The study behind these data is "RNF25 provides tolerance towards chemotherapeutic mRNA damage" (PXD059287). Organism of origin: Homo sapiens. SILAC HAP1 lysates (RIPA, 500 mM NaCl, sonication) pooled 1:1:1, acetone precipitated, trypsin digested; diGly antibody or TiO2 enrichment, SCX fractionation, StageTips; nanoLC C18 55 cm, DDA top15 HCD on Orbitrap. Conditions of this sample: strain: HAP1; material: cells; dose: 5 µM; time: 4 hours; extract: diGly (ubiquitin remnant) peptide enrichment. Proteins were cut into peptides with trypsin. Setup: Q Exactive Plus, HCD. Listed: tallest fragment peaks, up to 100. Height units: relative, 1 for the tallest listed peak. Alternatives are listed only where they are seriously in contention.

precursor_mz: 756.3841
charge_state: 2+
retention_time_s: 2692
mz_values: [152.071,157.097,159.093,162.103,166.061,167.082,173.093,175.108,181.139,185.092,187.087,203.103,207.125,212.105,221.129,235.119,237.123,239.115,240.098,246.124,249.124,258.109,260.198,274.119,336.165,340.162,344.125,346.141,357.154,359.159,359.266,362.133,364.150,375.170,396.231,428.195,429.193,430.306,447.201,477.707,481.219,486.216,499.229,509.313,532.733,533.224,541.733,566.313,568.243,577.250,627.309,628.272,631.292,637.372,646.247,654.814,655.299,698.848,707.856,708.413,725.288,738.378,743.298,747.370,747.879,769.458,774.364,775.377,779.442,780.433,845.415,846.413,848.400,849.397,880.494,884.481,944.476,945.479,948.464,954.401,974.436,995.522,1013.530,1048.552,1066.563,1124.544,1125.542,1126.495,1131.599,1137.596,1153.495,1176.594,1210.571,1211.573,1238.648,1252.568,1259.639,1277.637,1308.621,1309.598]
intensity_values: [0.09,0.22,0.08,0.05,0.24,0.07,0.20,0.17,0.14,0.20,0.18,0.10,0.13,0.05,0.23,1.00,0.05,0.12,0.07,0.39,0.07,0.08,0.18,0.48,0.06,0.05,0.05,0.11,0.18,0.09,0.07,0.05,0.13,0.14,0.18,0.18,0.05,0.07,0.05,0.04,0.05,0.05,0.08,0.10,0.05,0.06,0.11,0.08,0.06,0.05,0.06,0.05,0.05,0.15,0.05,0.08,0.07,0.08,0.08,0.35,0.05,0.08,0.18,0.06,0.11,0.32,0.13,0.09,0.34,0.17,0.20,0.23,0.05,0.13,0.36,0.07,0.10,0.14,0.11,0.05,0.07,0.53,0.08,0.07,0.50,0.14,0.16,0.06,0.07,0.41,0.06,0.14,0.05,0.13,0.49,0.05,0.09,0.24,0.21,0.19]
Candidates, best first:
* PHTYEDPNQAVLK (0.99)
Error: +8.0 ppm
Explained intensity: 30%
Cleavages seen: 10 of 12
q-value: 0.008
Source protein: Ephrin type-A receptor 2 (EPHA2, P29317)
Species: Homo sapiens
Observed mass: 1510.754 Da
Termini: one end was not made by the enzyme
Fragment matches: [(260.20, "y2"), (359.27, "y3"), (430.31, "y4"), (769.46, "y7"), (884.48, "y8"), (1013.53, "y9"), (1176.59, "y10"), (1277.64, "y11"), (707.86, "y12 2+"), (235.12, "b2"), (336.17, "b3"), (499.23, "b4"), (628.27, "b5"), (743.30, "b6"), (954.40, "b8"), (477.71, "b8 2+"), (541.73, "b9 2+"), (1153.50, "b10"), (577.25, "b10 2+"), (1252.57, "b11"), (995.52, "y9-H2O"), (1259.64, "y11-H2O"), (698.85, "y12-H2O 2+"), (481.22, "b4-H2O"), (725.29, "b6-H2O"), (532.73, "b9-H2O 2+"), (533.22, "b9-NH3 2+"), (568.24, "b10-H2O 2+"), (207.13, "a2"), (747.37, "precursor-H2O 2+"), (747.88, "precursor-NH3 2+"), (340.16, "internal PNQ")]